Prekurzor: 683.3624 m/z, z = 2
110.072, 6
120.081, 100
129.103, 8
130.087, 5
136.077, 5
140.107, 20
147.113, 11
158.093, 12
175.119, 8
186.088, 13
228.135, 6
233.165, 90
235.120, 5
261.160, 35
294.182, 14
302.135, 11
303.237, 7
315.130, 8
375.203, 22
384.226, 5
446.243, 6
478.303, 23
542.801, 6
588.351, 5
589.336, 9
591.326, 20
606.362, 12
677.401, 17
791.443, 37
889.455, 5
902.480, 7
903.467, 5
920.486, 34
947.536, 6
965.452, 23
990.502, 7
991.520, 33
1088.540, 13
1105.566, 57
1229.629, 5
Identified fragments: 147.113 y1 +K; 294.182 y2 +F; 478.303 y3 +K(prop); 606.362 y4 +Q; 677.401 y5 +A; 791.443 y6 +N; 920.486 y7 +E; 991.520 y8 +A; 1105.566 y9 +N; 261.160 b2 +FL; 375.203 b3 +N; 446.243 b4 +A; 129.103 y1-H2O; 130.087 y1-NH3; 588.351 y4-H2O; 589.336 y4-NH3; 902.480 y7-H2O; 903.467 y7-NH3; 1088.540 y9-NH3; 233.165 a2; 158.093 internal NA-CO; 186.088 internal NA; 228.135 internal LN; 315.130 internal NAE; 384.226 internal AQK(prop); 120.081 Imm-F
Best hit: FLNAENAQK(prop)FK [probable, 90%]
Chemical formula: C63H96N16O18
Theoretical neutral mass: 1364.7089 Da
Bonds covered: 9 of 10
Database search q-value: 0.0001
Observed mass: 1364.710 Da

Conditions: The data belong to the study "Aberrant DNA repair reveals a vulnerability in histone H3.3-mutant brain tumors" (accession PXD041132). Sample origin: Homo sapiens. Experimental condition: strain: U2OS; material: cells (histone gel bands from total extract). Protease for the digest: trypsin. These are HCD spectra acquired on Q Exactive HF.